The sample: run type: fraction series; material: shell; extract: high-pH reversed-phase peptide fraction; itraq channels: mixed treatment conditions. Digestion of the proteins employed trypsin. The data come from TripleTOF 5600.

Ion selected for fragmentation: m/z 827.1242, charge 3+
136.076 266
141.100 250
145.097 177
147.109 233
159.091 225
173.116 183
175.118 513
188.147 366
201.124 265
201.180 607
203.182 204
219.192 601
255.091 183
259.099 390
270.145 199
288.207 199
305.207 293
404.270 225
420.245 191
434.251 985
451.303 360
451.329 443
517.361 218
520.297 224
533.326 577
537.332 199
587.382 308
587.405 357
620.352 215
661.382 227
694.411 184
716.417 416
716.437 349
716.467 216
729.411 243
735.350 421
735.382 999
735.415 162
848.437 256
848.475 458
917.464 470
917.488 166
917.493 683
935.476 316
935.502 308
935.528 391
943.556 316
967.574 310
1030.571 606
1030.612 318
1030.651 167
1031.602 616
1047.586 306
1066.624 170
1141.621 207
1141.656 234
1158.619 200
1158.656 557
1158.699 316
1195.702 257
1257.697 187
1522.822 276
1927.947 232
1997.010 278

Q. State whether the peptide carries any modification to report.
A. Yes, the peptide bears an iTRAQ 8-plex tag on the N-terminus.

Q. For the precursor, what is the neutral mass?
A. In daltons, 2478.351, from (m/z − 1.00728) × 3.

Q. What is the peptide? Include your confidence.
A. (itraq8)-EVSDLSLSSVQSNIESLVLR (very strong, 99%)

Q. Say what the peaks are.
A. 735.382 is b4, 434.251 is b1, 1030.571 is y9, 533.326 is b2, 1158.656 is y10, 175.118 is y1, 848.475 is b5, 716.437 is y6, 943.556 is y8, 587.382 is y5, 935.502 is b6, 620.352 is b3, 1141.621 is y10-NH3, 288.207 is y2, 1257.697 is y11, 917.488 is b6-H2O